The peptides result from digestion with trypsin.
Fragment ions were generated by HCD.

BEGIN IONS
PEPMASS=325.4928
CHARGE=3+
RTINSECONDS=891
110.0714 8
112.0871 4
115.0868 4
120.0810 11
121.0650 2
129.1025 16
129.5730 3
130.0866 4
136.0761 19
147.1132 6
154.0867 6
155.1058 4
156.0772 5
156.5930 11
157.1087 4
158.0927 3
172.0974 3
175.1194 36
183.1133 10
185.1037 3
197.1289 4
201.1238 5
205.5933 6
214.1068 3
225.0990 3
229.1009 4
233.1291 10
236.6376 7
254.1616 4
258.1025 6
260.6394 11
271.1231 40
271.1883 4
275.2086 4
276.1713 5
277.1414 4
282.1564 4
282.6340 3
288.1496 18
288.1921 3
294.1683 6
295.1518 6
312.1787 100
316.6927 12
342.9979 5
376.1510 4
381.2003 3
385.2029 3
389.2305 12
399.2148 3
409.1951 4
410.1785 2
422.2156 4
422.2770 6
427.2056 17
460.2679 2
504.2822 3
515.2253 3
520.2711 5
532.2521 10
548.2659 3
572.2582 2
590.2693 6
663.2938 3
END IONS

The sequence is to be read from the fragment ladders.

Precursor record: m/z 325.4928 | charge 3+ | neutral mass 973.457 Da.

Starting from water plus a proton (19.018), the y series reads from the C-terminus:
y1 175.1194: +156.1016 = R
y2 312.1787: +137.0593 = H
y3 427.2056: +115.0269 = possibly D
y4 590.2693: +163.0637 = Y
MH+ minus the last y ion: 384.19 = a gap of unknown composition

b ions, from the N-terminus, starting at a proton (1.007):
b2 288.1496: +287.1423 = maybe M + R, or T + W; order not shown
b3 385.2029: +97.0533 = P
b4 548.2659: +163.0630 = Y
b5 663.2938: +115.0279 = possibly D
The whole peptide (MH+ - H2O) lies 293.16 above the last b ion, matching maybe H + R; order not shown

Putting the steps together: [gap 287.1423]PY[gap 115.0279]HR. This is not a full sequence.

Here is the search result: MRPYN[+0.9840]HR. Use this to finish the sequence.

287.1423: MR, 287.142 by calculation
115.0279: N[+0.9840], 115.027 by calculation
Total: 973.455 Da calculated, 973.457 Da from the precursor.

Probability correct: 0.99
Fragment assignments:
  110.0714 immonium H
  112.0871 immonium R-NH3
  136.0761 immonium Y
  156.5930 y2++
  157.1087 y1-H2O
  158.0927 y1-NH3
  175.1194 y1
  205.5933 y3-NH3++
  214.1068 y3++
  254.1616 int RP
  271.1231 b2-NH3
  288.1496 b2
  294.1683 y2-H2O
  295.1518 y2-NH3
  312.1787 y2
  376.1510 int PYN[+0.9840]
  385.2029 b3
  409.1951 y3-H2O
  410.1785 y3-NH3
  422.2156 y6++
  427.2056 y3
  520.2711 a4
  532.2521 int RPYN[+0.9840]
  548.2659 b4
  572.2582 y4-H2O
  590.2693 y4
  663.2938 b5